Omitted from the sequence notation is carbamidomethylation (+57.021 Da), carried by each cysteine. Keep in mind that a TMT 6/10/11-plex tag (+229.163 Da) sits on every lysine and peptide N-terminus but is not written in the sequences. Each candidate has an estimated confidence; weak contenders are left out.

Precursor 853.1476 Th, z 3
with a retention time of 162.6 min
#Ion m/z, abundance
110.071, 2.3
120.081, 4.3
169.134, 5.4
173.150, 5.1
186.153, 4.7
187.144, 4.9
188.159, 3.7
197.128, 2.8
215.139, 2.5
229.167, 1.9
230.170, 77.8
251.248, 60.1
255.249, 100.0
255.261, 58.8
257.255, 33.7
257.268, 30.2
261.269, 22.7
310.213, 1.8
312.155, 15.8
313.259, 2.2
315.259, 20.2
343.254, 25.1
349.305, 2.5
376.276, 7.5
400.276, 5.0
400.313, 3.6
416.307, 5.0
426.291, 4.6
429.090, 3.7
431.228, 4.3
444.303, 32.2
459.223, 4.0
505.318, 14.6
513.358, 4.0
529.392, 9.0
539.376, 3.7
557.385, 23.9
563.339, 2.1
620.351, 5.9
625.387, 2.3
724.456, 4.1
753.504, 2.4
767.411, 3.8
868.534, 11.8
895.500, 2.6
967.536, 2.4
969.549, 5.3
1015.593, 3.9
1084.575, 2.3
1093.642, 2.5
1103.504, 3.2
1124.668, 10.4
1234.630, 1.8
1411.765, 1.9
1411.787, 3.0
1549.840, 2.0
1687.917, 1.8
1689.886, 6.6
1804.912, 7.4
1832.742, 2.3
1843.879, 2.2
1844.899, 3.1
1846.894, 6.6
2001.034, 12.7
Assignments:
230.170 cleaved tag
444.303 b(2)
343.254 b(1)
557.385 b(3)
315.259 a(1)
312.155 int. PVD
505.318 y(2)
2001.034 y(13)
868.534 b(6)
1124.668 y(5)
529.392 a(3)
376.276 y(1)
1804.912 y(11)
1689.886 y(10)
620.351 y(3)
969.549 b(13)++
416.307 a(2)
426.291 b(2)-H2O
120.081 imm. F
459.223 int. PVDF
1015.593 b(7)
767.411 y(4)
539.376 b(3)-H2O
1411.787 y(8)
753.504 b(5)
310.213 int. LPV
Ranking:
- ITLPVDFMTADKFDEK - very strong
Modified residues: only the fixed ones | Chemical formula: C109[13C]12H192N21[15N]3O33S | Monoisotopic mass: 2556.4118 Da | Precursor error: +3.6 ppm | Intensity explained: 44% | Bonds covered: 12 of 15 | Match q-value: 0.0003 | Stretches of unproven order: P4-V5, T9-D11

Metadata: The sample originates from Cyprinodon variegatus. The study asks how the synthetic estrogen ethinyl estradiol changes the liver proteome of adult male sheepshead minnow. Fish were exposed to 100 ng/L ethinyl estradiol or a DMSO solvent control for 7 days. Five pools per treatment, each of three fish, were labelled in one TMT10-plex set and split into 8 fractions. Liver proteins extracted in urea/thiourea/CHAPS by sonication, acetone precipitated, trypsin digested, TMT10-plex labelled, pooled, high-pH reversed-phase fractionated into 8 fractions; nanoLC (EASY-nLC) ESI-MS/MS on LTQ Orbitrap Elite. Enzyme used for proteolysis: trypsin. Recorded on LTQ Orbitrap Elite.